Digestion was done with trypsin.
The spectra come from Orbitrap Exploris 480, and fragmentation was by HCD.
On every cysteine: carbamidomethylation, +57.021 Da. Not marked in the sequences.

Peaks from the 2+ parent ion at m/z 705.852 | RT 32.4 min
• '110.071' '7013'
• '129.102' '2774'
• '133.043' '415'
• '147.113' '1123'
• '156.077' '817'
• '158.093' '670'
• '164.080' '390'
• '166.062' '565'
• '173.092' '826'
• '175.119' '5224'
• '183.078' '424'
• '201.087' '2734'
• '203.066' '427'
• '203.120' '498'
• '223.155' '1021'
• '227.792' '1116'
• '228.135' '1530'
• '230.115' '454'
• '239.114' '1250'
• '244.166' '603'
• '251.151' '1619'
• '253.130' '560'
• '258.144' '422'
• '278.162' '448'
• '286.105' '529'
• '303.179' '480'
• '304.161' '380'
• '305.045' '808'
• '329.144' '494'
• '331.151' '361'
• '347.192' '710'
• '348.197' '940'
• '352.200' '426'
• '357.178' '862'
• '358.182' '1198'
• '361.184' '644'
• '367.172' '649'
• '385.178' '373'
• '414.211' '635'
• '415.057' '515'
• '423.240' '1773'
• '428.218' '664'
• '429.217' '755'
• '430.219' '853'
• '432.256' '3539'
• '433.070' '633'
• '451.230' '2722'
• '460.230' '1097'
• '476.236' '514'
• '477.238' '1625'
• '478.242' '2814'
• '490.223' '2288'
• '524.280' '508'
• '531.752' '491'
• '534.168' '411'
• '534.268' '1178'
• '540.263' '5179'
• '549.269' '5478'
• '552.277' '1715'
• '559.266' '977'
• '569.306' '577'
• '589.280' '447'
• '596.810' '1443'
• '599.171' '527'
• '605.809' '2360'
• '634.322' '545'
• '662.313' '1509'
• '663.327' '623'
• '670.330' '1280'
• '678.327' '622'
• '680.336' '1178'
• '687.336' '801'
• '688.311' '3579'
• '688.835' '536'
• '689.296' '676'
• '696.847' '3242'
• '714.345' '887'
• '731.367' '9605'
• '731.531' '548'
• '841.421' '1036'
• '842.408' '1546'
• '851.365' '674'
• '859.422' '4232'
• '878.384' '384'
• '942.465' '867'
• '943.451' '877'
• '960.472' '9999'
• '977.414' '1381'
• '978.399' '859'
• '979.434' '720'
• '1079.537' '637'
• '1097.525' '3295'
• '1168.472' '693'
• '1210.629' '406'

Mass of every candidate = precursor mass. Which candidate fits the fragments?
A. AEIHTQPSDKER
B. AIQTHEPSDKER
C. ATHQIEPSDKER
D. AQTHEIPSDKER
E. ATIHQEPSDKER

AEIHTQPSDKER, choice A. Count the b and y ions that match: 19 for A, 9 for B, 10 for C, 9 for D and 11 for E.

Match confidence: 0.99
Peaks accounted for: 110.071 is imm(H), 158.093 is y1-NH3, 173.092 is a2, 175.119 is y1, 183.078 is b2-H2O, 201.087 is b2, 203.066 is SD internal, 223.155 is IH-CO internal, 230.115 is TQ internal, 239.114 is HT internal, 251.151 is IH internal, 258.144 is KE internal, 304.161 is y2, 352.200 is IHT internal, 357.178 is y6-H2O²⁺, 367.172 is HTQ internal, 430.219 is y7²⁺, 432.256 is y3, 451.230 is b4, 490.223 is b9²⁺, 524.280 is a5, 534.268 is b5-H2O, 540.263 is y9-H2O²⁺, 549.269 is y9²⁺, 552.277 is b5, 596.810 is y10-H2O²⁺, 605.809 is y10²⁺, 634.322 is y5, 670.330 is y11²⁺, 680.336 is b6, 696.847 is precursor-H2O²⁺, 714.345 is y6-NH3, 731.367 is y6, 841.421 is y7-H2O, 842.408 is y7-NH3, 859.422 is y7, 942.465 is y8-H2O, 943.451 is y8-NH3, 960.472 is y8, 979.434 is b9, 1079.537 is y9-H2O, 1097.525 is y9, 1210.629 is y10